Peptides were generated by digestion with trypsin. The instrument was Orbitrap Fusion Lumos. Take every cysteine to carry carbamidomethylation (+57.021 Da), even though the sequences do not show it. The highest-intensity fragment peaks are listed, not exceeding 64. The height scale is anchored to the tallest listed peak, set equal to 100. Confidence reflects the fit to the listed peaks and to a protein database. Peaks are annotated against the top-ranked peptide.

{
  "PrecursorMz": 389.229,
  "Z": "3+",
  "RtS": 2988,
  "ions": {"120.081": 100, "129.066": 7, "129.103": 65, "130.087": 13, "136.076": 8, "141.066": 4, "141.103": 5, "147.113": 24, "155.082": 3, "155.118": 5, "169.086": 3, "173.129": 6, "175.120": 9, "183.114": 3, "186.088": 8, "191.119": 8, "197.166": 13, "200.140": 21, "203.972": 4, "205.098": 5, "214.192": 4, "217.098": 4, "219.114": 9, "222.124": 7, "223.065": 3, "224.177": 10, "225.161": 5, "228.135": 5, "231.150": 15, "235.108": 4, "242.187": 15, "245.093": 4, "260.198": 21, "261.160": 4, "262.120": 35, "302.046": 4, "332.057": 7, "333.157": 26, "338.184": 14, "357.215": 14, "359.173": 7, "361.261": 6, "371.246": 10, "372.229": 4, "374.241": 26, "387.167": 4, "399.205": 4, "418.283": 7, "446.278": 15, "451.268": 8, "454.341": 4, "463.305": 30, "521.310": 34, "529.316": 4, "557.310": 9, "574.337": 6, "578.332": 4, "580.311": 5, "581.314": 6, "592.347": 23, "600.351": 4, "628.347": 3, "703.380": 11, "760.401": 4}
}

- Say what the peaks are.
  {"147.113": "y1 +K", "260.198": "y2 +I", "374.241": "y3 +N", "521.310": "y4 +F", "261.160": "y4²⁺", "592.347": "y5 +A", "242.187": "b2 +KI", "446.278": "b4 +FG", "574.337": "b5 +Q", "129.103": "y1-H2O", "130.087": "y1-NH3", "357.215": "y3-NH3", "703.380": "y6-NH3", "760.401": "y7-NH3", "224.177": "b2-H2O", "225.161": "b2-NH3", "371.246": "b3-H2O", "372.229": "b3-NH3", "557.310": "b5-NH3", "628.347": "b6-NH3", "214.192": "a2", "361.261": "a3", "418.283": "a4", "186.088": "internal GQ", "191.119": "internal AF-CO", "200.140": "internal NI-CO", "205.098": "internal FG", "219.114": "internal AF", "228.135": "internal NI", "262.120": "internal FN", "333.157": "internal FGQ", "120.081": "imm F"}

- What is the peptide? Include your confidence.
  1. KIFGQAFNIK (confident)